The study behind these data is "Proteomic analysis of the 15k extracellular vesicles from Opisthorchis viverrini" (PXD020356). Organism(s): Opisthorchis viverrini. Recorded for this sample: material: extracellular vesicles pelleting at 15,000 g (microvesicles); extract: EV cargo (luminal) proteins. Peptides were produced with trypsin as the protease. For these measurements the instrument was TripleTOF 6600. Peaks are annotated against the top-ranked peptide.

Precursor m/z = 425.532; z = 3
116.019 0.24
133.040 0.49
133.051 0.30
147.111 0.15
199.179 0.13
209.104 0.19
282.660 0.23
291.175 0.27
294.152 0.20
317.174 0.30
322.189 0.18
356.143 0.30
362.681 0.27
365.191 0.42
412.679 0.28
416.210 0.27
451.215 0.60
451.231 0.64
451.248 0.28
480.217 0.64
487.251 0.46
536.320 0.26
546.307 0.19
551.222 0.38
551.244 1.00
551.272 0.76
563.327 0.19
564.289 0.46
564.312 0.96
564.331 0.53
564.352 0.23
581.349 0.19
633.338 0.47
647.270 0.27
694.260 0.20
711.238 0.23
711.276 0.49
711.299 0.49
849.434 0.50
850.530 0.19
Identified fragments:
147.111 → y1 +K
294.152 → y2 +M(+15.99)
365.191 → y3 +A
480.217 → y4 +D
551.244 → y5 +A
711.276 → y6 +C(+57.02)
356.143 → y6++
412.679 → y7++ +L
209.104 → b2 +HA
322.189 → b3 +L
451.231 → b4 +E
564.312 → b5 +L
282.660 → b5++
362.681 → b6++ +C(+57.02)
487.251 → y5-CH4SO
694.260 → y6-NH3
546.307 → b5-H2O
536.320 → a5
Top candidate: HALELC(+57.02)ADAM(+15.99)K - 0.99
Modifications: carbamidomethylation on C6 and oxidation on M10 | Explained intensity: 48% | Cleavages seen: 9 of 10 | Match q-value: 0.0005 | Residues whose order the peaks leave open: H1-A2